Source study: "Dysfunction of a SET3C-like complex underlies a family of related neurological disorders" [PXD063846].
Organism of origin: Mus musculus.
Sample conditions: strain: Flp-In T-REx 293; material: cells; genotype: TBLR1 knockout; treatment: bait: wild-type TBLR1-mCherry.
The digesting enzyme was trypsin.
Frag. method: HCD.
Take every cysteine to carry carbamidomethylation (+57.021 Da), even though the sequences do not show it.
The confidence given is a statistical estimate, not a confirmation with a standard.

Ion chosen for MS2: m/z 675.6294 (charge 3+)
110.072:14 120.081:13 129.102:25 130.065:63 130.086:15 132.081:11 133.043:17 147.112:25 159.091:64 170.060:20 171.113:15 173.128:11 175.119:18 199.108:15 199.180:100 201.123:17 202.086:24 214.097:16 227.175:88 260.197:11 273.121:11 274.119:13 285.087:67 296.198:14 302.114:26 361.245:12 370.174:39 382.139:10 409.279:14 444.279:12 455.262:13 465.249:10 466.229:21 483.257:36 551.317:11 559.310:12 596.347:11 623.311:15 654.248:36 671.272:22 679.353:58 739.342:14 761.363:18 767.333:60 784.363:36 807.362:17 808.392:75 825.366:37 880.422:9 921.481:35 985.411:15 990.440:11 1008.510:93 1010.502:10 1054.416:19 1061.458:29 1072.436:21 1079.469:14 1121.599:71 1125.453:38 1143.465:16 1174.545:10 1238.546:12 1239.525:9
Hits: unidentified
Observed mass: 2023.866 Da